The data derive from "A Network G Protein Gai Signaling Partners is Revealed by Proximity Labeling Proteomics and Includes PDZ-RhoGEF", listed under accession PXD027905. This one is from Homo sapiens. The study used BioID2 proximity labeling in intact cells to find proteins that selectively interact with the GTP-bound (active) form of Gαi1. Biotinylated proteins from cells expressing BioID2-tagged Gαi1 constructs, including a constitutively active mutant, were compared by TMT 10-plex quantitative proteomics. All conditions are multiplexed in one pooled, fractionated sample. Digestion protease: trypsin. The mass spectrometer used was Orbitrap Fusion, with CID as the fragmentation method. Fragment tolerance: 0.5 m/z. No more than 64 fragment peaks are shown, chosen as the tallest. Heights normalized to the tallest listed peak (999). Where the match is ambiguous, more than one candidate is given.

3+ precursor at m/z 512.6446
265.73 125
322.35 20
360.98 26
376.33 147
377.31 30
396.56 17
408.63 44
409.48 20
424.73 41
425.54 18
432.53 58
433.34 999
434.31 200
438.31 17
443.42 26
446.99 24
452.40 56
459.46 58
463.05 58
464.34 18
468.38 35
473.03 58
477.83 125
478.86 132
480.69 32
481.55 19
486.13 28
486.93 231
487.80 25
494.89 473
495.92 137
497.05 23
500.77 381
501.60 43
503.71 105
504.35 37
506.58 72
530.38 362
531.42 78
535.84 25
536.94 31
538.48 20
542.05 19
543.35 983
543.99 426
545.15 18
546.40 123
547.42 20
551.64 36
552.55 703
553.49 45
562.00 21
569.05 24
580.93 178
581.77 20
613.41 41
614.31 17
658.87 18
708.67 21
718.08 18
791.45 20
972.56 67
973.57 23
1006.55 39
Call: [TMT6plex]-LGFTGSTPIGK[TMT6plex] [99%]
Mods: a TMT 6/10/11-plex tag on the N-terminus and a TMT 6/10/11-plex tag on K11
Calculated mass: 1534.9125 Da
Explained intensity: 49%
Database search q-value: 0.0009
Source protein: Mitochondrial 10-formyltetrahydrofolate dehydrogenase (ALDH1L2, Q3SY69)
Protein positions: 667-677
Protein's organism: Homo sapiens
Residues the ladder does not order: L1-G2, F3-P8
Explained peaks:
m/z 376.33: y1
m/z 433.34: y2
m/z 546.40: y3
m/z 569.05: y9^2
m/z 552.55: b9^2
m/z 580.93: b10^2
m/z 543.35: b9-H2O^2
m/z 486.93: b8-H2O^2 or y8-NH3^2
m/z 377.31: y1 M+1
m/z 434.31: y2 M+1